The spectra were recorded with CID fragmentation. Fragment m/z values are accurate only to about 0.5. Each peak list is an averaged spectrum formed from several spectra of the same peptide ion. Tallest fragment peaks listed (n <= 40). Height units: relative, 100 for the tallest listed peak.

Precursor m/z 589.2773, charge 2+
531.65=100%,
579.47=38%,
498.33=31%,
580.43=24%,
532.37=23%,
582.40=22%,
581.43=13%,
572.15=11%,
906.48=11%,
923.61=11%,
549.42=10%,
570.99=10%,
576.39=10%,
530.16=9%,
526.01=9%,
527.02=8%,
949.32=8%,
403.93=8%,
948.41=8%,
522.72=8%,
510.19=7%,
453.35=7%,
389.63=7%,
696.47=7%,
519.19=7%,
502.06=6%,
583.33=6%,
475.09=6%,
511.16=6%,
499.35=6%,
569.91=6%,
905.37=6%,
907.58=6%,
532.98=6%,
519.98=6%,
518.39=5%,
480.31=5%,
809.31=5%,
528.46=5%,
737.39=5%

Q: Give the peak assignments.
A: {"y4": 498.33, "y4-18": 480.31, "y6-98": 696.47, "y7-98": 809.31, "y8-98": 923.61, "b5-98": 582.40, "b8-98": 905.37, "y4 isotope": 499.35, "b5-98 isotope": 583.33}

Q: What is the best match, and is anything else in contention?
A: RNLS(ph)ESHVR
Match confidence: strong
Close rivals: RNLSES(ph)HVR (very weak)

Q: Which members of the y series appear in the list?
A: y4.

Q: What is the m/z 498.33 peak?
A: The peak at m/z 498.33 is assigned to y4, which represents the last 4 residues (SHVR), charge 1+.